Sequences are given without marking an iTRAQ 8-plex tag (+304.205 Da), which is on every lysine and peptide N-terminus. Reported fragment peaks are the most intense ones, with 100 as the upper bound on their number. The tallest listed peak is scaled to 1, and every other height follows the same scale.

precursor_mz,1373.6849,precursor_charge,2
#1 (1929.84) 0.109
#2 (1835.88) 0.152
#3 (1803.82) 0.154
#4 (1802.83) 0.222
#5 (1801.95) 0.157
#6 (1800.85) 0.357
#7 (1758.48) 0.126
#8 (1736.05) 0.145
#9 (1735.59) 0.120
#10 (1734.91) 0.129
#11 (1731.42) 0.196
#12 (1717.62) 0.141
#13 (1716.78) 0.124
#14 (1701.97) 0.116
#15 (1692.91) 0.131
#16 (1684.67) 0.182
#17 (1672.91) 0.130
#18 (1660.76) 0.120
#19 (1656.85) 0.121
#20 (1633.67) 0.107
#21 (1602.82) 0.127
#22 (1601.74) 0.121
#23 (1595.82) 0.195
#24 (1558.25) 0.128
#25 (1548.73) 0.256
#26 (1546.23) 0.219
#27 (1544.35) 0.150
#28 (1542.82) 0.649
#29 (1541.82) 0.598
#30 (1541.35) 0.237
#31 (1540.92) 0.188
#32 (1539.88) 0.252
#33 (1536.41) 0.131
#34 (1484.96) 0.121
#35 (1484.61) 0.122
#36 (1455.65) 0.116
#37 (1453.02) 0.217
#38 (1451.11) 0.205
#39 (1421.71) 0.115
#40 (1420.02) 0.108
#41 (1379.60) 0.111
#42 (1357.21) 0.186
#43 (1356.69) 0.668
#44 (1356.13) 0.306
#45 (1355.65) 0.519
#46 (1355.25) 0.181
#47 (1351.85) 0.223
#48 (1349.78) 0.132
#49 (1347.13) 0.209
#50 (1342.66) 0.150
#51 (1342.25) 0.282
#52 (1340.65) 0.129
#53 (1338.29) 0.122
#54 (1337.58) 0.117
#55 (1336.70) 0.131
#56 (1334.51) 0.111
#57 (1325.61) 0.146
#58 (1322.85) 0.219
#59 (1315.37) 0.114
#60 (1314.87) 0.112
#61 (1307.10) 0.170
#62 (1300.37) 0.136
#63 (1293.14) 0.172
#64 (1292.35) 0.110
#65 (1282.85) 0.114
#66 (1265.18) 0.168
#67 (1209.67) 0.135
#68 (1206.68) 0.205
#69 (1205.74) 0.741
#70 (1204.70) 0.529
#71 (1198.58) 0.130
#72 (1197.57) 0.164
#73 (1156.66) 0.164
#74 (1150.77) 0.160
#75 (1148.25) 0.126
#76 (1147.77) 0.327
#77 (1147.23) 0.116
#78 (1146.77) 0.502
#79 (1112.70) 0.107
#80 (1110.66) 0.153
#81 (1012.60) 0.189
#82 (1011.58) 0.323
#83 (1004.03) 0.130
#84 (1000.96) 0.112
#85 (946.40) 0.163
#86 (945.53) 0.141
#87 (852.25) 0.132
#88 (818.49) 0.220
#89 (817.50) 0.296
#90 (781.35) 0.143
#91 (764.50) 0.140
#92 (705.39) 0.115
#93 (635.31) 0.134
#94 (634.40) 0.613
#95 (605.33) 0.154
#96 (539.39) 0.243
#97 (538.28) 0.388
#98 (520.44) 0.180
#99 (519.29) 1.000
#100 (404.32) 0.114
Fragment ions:
* 538.28 = y2
* 781.35 = y4
* 1011.58 = y6
* 1110.66 = y7
* 1197.57 = y8
* 1541.82 = y11
* 404.32 = b1
* 519.29 = b2
* 634.40 = b3
* 705.39 = b4
* 818.49 = b5
* 946.40 = b6
* 1204.70 = b9
* 1548.73 = b12
* 1734.91 = b14
* 1835.88 = b15
* 1716.78 = b14-H2O
* 520.44 = b2 isotope
* 635.31 = b3 isotope
* 1012.60 = y6 isotope
* 1198.58 = y8 isotope
* 1542.82 = y11 isotope
* 1717.62 = b14-H2O isotope
Match: VDN[Deamidated]ALQSGNSQESVTEQDSK as its M+1 isotope, 65% or VDN[Deamidated]ALQSGNSQESVTEQ[Deamidated]DSK, 10% or VDN[Deamidated]ALQSGN[Deamidated]SQESVTEQDSK, 5%
Measured neutral mass: 2745.355 Da (M+1 peak)

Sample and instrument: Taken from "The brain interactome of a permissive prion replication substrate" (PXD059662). Sample source (organism): Mus musculus. Conditions of this sample: material: brain; treatment: in vivo formaldehyde crosslinking (transcardiac perfusion); extract: anti-PrP immunoprecipitation eluate (HuM-D18 Fab), tryptic peptides. Peptides were generated by digestion with trypsin. Mass spectrometer Orbitrap Fusion, fragmentation CID. Fragment tolerance: 0.5 m/z.